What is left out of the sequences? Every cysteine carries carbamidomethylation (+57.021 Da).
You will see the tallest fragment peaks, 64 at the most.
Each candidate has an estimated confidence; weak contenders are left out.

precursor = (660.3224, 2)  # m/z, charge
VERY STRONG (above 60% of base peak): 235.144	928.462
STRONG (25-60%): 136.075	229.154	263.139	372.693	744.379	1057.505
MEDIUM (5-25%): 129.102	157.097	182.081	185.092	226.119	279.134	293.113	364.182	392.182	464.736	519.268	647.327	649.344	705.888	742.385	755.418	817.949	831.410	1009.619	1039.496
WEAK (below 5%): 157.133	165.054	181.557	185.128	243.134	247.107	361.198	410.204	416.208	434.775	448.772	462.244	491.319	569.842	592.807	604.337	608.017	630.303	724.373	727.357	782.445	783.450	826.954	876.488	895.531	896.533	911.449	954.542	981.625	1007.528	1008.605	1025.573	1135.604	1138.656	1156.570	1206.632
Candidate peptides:
* YVEPSPQGTRW (prob. 0.99)
Modified residues: none
Formula: C60H86N16O18
Monoisotopic mass: 1318.6306 Da
Explained intensity: 72%
Backbone bonds with an ion: 9 of 10
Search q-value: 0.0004
Organism: Homo sapiens
Precursor neutral mass: 1318.630 Da
Peptide ends: one end was not made by the enzyme
Identified fragments: 928.462 = y8 | 235.144 = a2 | 263.139 = b2 | 136.075 = imm(Y) | 744.379 = y6 | 1057.505 = y9 | 372.693 = y6²⁺ | 519.268 = y4 | 831.410 = y7 | 185.092 = int. PS | 1039.496 = y9-H2O | 364.182 = a3 | 647.327 = y5 | 392.182 = b3 | 464.736 = y8²⁺ | 157.097 = int. PS-CO | 226.119 = int. PQ | 416.208 = y7²⁺ | 630.303 = y5-NH3 | 727.357 = y6-NH3 | 1156.570 = y10 | 462.244 = y3 | 361.198 = y2 | 410.204 = int. PSPQ

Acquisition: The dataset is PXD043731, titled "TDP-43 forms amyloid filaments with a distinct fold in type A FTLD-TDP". Derived from Homo sapiens. The proteins underwent chymotrypsin digestion. MS2 spectra: HCD, acquired on Orbitrap Eclipse.